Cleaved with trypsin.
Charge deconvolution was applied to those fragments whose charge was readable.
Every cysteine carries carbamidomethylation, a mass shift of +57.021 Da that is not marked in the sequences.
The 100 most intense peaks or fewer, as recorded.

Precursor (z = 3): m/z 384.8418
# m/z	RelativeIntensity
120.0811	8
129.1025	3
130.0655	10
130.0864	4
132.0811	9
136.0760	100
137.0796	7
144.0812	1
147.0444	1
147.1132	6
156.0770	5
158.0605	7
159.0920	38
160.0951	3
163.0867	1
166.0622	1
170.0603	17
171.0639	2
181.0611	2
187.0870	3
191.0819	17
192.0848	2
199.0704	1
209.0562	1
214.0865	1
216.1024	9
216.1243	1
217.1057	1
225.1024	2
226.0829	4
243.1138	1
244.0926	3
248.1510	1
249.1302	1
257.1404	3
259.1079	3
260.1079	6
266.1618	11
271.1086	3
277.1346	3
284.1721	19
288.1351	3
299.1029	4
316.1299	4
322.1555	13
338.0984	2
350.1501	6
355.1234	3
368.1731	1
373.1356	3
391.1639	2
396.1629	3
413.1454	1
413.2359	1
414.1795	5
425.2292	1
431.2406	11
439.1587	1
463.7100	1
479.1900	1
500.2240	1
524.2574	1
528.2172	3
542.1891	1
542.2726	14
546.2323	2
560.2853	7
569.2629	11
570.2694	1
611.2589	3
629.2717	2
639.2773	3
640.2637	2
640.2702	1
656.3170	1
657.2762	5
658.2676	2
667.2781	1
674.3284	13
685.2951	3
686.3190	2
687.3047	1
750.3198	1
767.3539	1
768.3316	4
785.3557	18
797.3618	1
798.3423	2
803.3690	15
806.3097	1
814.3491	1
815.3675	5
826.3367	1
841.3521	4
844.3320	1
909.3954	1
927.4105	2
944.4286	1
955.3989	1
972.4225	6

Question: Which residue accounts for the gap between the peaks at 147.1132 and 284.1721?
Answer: That is a gap of 137.0589, so it matches histidine (H) (residue mass 137.0589).

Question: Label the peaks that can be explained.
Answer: 147.1132 = y1 +K, 284.1721 = y2 +H, 431.2406 = y3 +F, 216.1243 = y3²⁺, 560.2853 = y4 +E, 674.3284 = y5 +N, 803.3690 = y6 +E, 350.1501 = b2 +YW, 479.1900 = b3 +E, 129.1025 = y1-H2O, 130.0864 = y1-NH3, 266.1618 = y2-H2O, 542.2726 = y4-H2O, 656.3170 = y5-H2O, 785.3557 = y6-H2O, 972.4225 = y7-NH3, 322.1555 = a2, 226.0829 = internal EN-H2O, 244.0926 = internal EN, 288.1351 = internal WE-CO, 316.1299 = internal WE, 355.1234 = internal ENE-H2O, 373.1356 = internal ENE, 391.1639 = internal NEF, 414.1795 = internal EFH, 528.2172 = internal NEFH, 120.0811 = Imm-F, 136.0760 = Imm-Y, 159.0920 = Imm-W, 137.0796 = Imm-Y iso1, 160.0951 = Imm-W iso1

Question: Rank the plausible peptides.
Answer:
#1 YWENEFHK - 99%